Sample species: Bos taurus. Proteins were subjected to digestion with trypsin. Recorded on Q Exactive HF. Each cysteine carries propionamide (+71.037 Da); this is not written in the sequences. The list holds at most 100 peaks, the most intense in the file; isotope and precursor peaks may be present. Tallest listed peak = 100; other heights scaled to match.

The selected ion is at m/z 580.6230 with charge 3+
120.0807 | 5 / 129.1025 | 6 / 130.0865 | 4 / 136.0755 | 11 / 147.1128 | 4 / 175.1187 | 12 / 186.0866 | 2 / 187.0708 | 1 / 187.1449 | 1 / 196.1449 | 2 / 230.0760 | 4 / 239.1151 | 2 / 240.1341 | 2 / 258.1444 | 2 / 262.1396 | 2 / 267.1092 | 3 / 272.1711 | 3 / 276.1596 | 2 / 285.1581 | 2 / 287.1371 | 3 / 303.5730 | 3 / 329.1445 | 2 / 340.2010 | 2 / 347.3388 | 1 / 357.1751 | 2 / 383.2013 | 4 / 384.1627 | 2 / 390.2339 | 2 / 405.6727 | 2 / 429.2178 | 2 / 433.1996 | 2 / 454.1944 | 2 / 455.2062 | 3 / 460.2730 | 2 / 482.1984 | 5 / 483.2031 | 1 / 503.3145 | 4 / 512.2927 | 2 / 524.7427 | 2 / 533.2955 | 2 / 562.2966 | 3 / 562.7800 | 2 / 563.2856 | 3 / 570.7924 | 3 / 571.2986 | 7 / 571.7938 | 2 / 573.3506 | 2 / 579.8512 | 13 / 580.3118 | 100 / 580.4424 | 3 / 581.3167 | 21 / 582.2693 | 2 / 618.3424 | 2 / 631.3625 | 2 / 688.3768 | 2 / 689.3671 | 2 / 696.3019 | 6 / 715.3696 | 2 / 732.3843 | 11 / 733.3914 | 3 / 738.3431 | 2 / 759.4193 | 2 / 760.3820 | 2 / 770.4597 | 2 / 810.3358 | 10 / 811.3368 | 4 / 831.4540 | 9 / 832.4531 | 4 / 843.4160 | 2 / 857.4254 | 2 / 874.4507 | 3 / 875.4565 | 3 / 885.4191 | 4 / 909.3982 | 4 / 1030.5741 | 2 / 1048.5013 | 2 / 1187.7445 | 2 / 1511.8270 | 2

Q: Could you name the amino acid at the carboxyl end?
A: Lysine, symbol K.

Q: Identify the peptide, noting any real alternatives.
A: HESQVDNVVNDLKDK (99%)

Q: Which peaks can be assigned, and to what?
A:
- 129.10: y1-H2O
- 130.09: y1-NH3
- 147.11: y1
- 239.12: a2
- 262.14: y2
- 267.11: b2
- 329.14: internal VDN
- 390.23: y3
- 405.67: b7^2
- 455.21: b8^2
- 482.20: b4
- 483.20: b4 isotope
- 503.31: y4
- 571.30: y10-H2O^2
- 618.34: y5
- 696.30: b6
- 715.37: y6-NH3
- 732.38: y6
- 733.39: y6 isotope
- 810.34: b7
- 811.34: b7 isotope
- 831.45: y7
- 832.45: y7 isotope
- 909.40: b8

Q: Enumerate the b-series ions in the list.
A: b2, b4, b6, b7 and b8.

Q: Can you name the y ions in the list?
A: y1, y2, y3, y4, y5, y6 and y7.

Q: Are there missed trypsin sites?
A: Cleavage did not occur after K13; the total is 1.

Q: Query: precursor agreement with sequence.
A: That is an error of -0.8 ppm, since the calculated m/z is 580.6235.